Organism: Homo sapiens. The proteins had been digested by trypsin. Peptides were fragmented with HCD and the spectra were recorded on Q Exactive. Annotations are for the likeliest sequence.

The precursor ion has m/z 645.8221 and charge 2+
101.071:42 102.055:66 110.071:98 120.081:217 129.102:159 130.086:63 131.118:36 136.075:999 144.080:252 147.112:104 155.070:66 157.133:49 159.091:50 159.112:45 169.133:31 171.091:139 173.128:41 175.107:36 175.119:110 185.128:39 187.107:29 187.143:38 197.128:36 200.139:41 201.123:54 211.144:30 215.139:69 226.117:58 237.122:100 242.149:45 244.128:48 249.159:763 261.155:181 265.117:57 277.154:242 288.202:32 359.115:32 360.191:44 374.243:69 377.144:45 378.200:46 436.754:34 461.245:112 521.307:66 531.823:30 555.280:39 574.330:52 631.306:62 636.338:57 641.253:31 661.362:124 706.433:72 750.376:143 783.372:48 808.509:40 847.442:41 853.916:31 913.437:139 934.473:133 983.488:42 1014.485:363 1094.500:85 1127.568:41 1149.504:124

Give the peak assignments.
- immonium F, 120.08
- y1-H2O, 129.10
- y1-NH3, 130.09
- immonium Y, 136.08
- y1, 147.11
- internal-LT-CO, 187.14
- internal-LT-H2O, 197.13
- internal-LT, 215.14
- internal-TY-CO, 237.12
- y2-NH3, 244.13
- a2, 249.16
- y2, 261.16
- internal-TY, 265.12
- b2, 277.15
- b3-H2O, 360.19
- internal-NDF, 377.14
- b3, 378.20
- y4, 521.31
- y9-H2O 2+, 555.28
- y5, 636.34
- y6, 750.38
- y7, 913.44
- y8, 1014.49
- y9, 1127.57

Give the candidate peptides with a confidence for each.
{"YLTYNDFINK": 0.99}

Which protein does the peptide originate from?
DNA topoisomerase 2-alpha (TOP2A, P11388), residues 692 to 701.